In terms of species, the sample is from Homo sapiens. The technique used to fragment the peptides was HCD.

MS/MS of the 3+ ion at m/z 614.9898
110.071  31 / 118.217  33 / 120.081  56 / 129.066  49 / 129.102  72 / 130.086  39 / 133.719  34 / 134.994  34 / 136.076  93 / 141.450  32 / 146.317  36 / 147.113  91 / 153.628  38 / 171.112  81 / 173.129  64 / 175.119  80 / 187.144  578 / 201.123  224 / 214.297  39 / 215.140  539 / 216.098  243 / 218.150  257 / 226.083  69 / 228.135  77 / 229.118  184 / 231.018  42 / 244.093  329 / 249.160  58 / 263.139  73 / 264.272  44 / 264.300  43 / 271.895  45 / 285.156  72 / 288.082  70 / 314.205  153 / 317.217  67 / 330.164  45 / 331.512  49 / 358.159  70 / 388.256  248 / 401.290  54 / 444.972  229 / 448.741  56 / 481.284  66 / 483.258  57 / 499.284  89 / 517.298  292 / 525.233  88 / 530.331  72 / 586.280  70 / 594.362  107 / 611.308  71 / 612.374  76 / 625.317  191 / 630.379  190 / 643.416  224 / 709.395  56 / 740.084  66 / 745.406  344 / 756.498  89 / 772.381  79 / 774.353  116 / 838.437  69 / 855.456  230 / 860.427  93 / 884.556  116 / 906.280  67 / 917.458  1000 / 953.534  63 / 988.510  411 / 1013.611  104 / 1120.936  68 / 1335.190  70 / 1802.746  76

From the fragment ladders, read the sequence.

The neutral mass of the precursor (m/z 614.9898, 3+) is 1841.948 Da.

y ladder, read from the C-terminal end, beginning with water plus a proton (19.018):
y1 147.113: +128.095 = K
y2 218.150: +71.037 = A
y3 317.217: +99.067 = V
y4 388.256: +71.039 = A
y5 517.298: +129.042 = E
y6 630.379: +113.081 = L/I
y7 745.406: +115.027 = D
y8 860.427: +115.021 = D
y9 917.458: +57.031 = G
y10 988.510: +71.052 = A
Delta mass, final y ion to intact peptide (MH+): 854.44 = residues not identified by this step

b series, read from the N-terminus, starting from a proton (1.007):
b2 215.140: +214.133 = possibly L/I + T (order not shown)
b3 314.205: +99.065 = V
b5 499.284: +185.079 = possibly A + N, or G + Q (order not shown)
b6 612.374: +113.090 = L/I
b8 855.456: +243.082 = possibly D + Q, or E + N, or G + W (order not shown)

Partial sequence: {214.133}V{185.079}L{243.082}AGDDLEAVAK. Leu and Ile weigh the same, so both are written L.

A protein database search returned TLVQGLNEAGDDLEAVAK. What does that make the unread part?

- TL: calculated 214.132, observed 214.133
- QG: calculated 185.080, observed 185.079
- NE: calculated 243.086, observed 243.082
Whole peptide: calculated 1841.937 Da, measured 1841.948.

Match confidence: 0.99
Labelled peaks:
int(AG)	129.066
y1-H2O	129.102
y1-NH3	130.086
y1	147.113
int(GL)	171.112
a2	187.144
y2-NH3	201.123
b2	215.140
int(NE-CO)	216.098
y2	218.150
int(NE-H2O)	226.083
int(VQ)	228.135
int(DL)	229.118
int(NE)	244.093
int(VQG)	285.156
int(GDD)	288.082
b3	314.205
y3	317.217
int(DLE)	358.159
y4	388.256
b5-H2O	481.284
b5	499.284
y5	517.298
b6-H2O	594.362
b6	612.374
y6	630.379
b7-NH3	709.395
y7	745.406
b8-NH3	838.437
b8	855.456
y8	860.427
y9	917.458
y10	988.510